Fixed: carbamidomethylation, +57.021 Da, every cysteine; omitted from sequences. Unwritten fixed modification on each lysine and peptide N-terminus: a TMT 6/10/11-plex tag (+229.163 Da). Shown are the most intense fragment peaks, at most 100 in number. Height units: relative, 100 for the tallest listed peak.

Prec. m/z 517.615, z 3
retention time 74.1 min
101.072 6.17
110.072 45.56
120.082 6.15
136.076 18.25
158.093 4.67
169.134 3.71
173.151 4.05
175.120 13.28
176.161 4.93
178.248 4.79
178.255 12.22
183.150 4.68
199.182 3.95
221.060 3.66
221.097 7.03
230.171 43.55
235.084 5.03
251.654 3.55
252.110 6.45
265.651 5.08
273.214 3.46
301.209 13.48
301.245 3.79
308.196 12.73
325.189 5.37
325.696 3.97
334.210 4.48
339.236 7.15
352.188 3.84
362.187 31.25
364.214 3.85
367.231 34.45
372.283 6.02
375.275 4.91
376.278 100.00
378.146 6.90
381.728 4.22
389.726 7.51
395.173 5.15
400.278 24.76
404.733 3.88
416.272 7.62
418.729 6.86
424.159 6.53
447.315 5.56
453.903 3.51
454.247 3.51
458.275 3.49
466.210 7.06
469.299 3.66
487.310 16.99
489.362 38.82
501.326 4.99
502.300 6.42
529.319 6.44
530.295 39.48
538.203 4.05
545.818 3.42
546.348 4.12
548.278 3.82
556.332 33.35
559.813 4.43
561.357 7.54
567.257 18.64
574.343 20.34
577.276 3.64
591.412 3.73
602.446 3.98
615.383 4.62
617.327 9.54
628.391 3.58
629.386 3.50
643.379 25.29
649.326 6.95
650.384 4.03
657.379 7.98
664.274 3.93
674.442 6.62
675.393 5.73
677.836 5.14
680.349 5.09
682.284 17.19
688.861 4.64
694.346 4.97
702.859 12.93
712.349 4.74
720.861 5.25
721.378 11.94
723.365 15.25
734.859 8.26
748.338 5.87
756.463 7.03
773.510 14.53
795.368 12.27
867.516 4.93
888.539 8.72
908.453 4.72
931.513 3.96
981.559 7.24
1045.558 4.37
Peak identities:
110.072  Imm-H
136.076  Imm-Y
158.093  y1-NH3
175.120  y1
230.171  whole tag
265.651  b2(2+)
339.236  a1
367.231  b1
378.146  y3-NH3
395.173  y3
466.210  y4
502.300  a2
530.295  b2
567.257  y5
615.383  a3
643.379  b3
664.274  y6-H2O
682.284  y6
688.861  b10(2+)
756.463  b4
795.368  y7
908.453  y8
ID: HYIIIDTAGM[+31.9898]R
Confidence: probable
Bonds covered: 9 of 10
From protein: GTPase Der (der, B8G2P9)
Measured neutral mass: 1549.823 Da

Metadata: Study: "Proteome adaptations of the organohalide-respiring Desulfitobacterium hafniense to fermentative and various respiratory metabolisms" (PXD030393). Sample organism: Desulfitobacterium hafniense DCB-2. The sample: strain: DCB-2; material: cells; extract: OFF-Gel peptide fraction; fraction: 09. Enzyme: trypsin. Instrument: Orbitrap Fusion Lumos; fragmentation: HCD.